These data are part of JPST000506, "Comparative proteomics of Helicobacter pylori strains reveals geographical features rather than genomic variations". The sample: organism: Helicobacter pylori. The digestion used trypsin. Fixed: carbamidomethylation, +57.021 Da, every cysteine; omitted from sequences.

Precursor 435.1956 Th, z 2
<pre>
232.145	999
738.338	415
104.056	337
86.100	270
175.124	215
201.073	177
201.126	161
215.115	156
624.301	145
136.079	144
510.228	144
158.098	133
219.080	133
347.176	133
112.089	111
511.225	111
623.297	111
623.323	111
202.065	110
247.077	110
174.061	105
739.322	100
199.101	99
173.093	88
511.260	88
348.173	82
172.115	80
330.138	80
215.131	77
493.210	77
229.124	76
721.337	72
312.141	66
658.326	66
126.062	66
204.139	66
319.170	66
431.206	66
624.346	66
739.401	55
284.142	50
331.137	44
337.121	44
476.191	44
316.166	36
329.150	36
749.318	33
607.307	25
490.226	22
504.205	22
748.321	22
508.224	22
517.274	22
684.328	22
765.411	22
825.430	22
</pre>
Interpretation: MDLYDGR (prob. 98%)
Molecular formula: C36H56N10O13S; Monoisotopic mass: 868.3749 Da; Mass error: +2.0 ppm; Backbone bonds with an ion: 6 of 6; Precursor neutral mass: 868.377 Da; Residues the ladder does not order: none
Peak identities: y1 (175.124), y2 (232.145), y3 (347.176), y4 (510.228), y5 (623.323), y6 (738.338), b2 (247.077), y2-NH3 (215.115), y3-NH3 (330.138), y4-NH3 (493.210), a2 (219.080), imm. M (104.056), imm. R-NH3 (112.089), imm. Y (136.079)